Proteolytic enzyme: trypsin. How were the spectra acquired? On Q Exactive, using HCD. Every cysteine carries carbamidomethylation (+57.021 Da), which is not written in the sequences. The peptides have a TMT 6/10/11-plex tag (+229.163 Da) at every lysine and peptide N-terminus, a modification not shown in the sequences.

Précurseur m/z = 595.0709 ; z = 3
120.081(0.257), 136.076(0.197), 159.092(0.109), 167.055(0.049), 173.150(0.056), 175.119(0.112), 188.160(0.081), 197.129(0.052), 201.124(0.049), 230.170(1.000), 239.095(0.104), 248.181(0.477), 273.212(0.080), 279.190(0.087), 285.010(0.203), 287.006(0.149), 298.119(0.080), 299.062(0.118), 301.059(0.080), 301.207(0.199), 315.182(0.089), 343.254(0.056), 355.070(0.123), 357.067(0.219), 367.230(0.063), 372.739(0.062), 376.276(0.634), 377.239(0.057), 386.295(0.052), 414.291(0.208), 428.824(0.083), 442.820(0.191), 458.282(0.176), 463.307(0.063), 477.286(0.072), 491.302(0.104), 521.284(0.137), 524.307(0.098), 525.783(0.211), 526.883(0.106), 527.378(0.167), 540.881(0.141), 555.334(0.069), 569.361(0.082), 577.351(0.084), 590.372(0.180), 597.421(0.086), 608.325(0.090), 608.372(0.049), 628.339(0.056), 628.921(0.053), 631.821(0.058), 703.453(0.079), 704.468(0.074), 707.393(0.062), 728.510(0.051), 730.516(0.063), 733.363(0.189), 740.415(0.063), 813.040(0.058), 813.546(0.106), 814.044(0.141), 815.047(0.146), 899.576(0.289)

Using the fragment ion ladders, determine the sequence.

The 3+ precursor at m/z 595.0709 corresponds to a neutral mass of 1782.191 Da.

Starting from water plus a proton (19.018), the y series reads from the C-terminus:
y1 376.276: +357.258 = K(+229.16)
y2 491.302: +115.026 = D
y3 590.372: +99.070 = V
y4 703.453: +113.081 = L/I
y6 899.576: +196.123 = a gap that may be P + V (this step gives no order)
MH+ - last y ion: 883.62 = unidentified residues

The b ions, taken from the N-terminus, build up from a proton (1.007):
b1 301.207: +300.200 = A with the terminal +229.16
b2 414.291: +113.084 = L/I
b3 527.378: +113.087 = L/I

Joining the ladders at b 527.378 and y 899.576: 357.25 = K(+229.16)

What the steps support is ALLK[196.123 Da]LVDK; they leave the rest open. Mass does not tell L from I, so L stands for either.

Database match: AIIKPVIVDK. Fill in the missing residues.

196.123 Da is PV, whose residues add up to 196.121.
The peptide's calculated mass is 1782.195 Da.

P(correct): 99%
Peaks accounted for: 376.276 = y1; 491.302 = y2; 590.372 = y3; 703.453 = y4; 899.576 = y6; 628.921 = y7^2; 301.207 = b1; 414.291 = b2; 527.378 = b3; 442.820 = b4^2; 540.881 = b6^2; 597.421 = b7^2; 704.468 = b9^2; 273.212 = a1; 386.295 = a2; 524.307 = int PVIVD; 230.170 = intact tag